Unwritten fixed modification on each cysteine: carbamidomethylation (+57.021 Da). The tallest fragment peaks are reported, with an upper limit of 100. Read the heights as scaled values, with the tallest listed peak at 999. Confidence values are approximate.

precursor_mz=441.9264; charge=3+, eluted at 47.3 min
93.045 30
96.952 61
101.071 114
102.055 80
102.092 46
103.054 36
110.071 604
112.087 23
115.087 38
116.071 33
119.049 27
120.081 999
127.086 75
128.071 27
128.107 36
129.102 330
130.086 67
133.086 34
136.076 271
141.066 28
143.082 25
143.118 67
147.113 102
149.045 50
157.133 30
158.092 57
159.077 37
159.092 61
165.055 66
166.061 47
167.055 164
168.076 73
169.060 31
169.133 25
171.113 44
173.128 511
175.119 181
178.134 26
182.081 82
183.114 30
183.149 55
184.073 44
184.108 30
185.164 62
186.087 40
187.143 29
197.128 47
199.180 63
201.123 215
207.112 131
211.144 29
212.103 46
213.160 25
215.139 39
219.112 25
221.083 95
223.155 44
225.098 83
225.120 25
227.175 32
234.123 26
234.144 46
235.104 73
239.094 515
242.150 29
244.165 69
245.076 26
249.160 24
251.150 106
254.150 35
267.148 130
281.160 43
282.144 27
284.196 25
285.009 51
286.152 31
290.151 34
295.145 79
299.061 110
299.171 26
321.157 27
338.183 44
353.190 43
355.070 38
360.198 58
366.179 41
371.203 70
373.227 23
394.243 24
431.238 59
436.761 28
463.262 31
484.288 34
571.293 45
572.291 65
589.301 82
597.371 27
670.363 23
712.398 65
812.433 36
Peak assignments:
147.113,y1
234.144,y2
371.203,y3
484.288,y4
597.371,y5
712.398,y6
186.087,b2
299.171,b3
129.102,y1-H2O
130.086,y1-NH3
353.190,y3-H2O
168.076,b2-H2O
169.060,b2-NH3
281.160,b3-H2O
282.144,b3-NH3
394.243,b4-H2O
101.071,a1
158.092,a2
110.071,H immonium
Interpretation: QGIISLDILHSK
Confidence in the match: very high
Calculated mass: 1322.7558 Da
Error: +1.2 ppm
Share of listed intensity explained: 22%
Backbone bonds with an ion: 8 of 11
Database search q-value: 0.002
Stretches of unproven order: Q1-G2, I4-L6

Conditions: The proteins underwent trypsin digestion. Peptide fragmentation: HCD.